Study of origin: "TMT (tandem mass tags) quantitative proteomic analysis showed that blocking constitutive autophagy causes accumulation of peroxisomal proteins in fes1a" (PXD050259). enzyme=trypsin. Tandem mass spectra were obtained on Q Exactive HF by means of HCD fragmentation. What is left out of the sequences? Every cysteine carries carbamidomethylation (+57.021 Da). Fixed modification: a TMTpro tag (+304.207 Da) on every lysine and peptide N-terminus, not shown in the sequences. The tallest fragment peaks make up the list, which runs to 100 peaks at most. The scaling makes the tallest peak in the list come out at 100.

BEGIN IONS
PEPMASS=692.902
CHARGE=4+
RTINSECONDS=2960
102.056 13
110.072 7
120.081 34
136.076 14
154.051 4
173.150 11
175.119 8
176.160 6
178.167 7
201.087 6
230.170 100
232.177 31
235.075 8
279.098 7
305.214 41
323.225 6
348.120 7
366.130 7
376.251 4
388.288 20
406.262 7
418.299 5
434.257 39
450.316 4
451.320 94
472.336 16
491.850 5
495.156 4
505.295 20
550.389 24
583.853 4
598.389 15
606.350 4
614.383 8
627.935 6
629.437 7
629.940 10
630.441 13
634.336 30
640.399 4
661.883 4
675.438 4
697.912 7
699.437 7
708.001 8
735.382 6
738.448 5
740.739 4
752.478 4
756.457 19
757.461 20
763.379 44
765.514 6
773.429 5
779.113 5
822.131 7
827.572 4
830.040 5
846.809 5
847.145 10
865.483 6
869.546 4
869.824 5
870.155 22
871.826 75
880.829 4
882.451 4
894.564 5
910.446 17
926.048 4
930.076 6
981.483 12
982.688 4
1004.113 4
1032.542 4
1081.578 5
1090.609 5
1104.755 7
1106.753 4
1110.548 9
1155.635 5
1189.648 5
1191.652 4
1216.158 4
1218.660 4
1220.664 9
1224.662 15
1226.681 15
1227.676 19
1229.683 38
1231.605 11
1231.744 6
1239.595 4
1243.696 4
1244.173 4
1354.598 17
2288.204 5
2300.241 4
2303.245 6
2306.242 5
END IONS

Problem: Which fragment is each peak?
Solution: {"y_1": 451.320, "b_4": 763.379, "tag ion": 305.214, "b_1": 434.257, "immonium F": 120.081, "b_3": 634.336, "y_2": 550.389, "b_2": 505.295, "b_9": 1354.598, "b_5": 910.446, "y_4^3": 472.336, "immonium E": 102.056, "b_6": 981.483, "y_4^2": 708.001, "a_1": 406.262, "a_4": 735.382, "y_8^2": 930.076, "y_5^2": 765.514, "y_3^2": 491.850, "y_12^3": 779.113, "b_12^3": 773.429, "y_6^2": 830.040, "y_7^2": 894.564, "y_3": 982.688, "a_5": 882.451}

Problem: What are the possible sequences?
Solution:
#1 EAEEFAEEDKKVK (confident)

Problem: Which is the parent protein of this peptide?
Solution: Heat shock 70 kDa protein BIP1 (BIP1, Q9LKR3), residues 552 to 564; number of other genes with the same peptide: 4.

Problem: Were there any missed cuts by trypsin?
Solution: The count is 2, after K10 and K11.